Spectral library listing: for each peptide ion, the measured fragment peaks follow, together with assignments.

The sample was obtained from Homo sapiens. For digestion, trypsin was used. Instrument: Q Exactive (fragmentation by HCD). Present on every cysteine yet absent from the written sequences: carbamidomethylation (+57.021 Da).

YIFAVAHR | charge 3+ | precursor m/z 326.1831
101.071 | 18
102.055 | 27
103.054 | 46
110.071 | 130 H immonium
112.087 | 39 R-NH3 immonium
115.086 | 28
116.070 | 28
119.049 | 94
120.080 | 949 F immonium
129.102 | 421
130.065 | 18
130.086 | 94
132.080 | 32
136.075 | 999 Y immonium
141.102 | 20
143.117 | 136 internal AV-CO
147.043 | 35
147.112 | 93
155.117 | 19
156.592 | 22 y(2)^2+
157.108 | 19 y(1)-H2O
157.133 | 21
158.092 | 56 y(1)-NH3
159.091 | 31
170.059 | 23
171.112 | 30 internal AV
173.128 | 34
175.118 | 329 y(1)
177.102 | 23
181.107 | 15 internal AH-CO
187.144 | 29
191.117 | 158 internal FA-CO
192.111 | 18 y(3)^2+
197.128 | 29
199.181 | 22
201.122 | 31
204.135 | 20
209.102 | 34 internal AH
215.138 | 24
219.112 | 107 internal FA
232.138 | 18
233.164 | 78 internal IF-CO
241.645 | 31 y(4)^2+
242.186 | 14
249.158 | 153 a(2)
252.145 | 16
253.164 | 16
260.196 | 24
261.159 | 28 internal IF
262.149 | 27
272.171 | 15
277.159 | 36
295.149 | 36 y(2)-NH3
308.171 | 20 internal VAH
312.177 | 51 y(2)
361.197 | 34
366.185 | 25 y(3)-NH3
375.237 | 21
383.213 | 208 y(3)
482.281 | 172 y(4)
508.263 | 20
536.294 | 17 y(5)-NH3
553.318 | 194 y(5)
700.385 | 51 y(6)
Certainty: 99%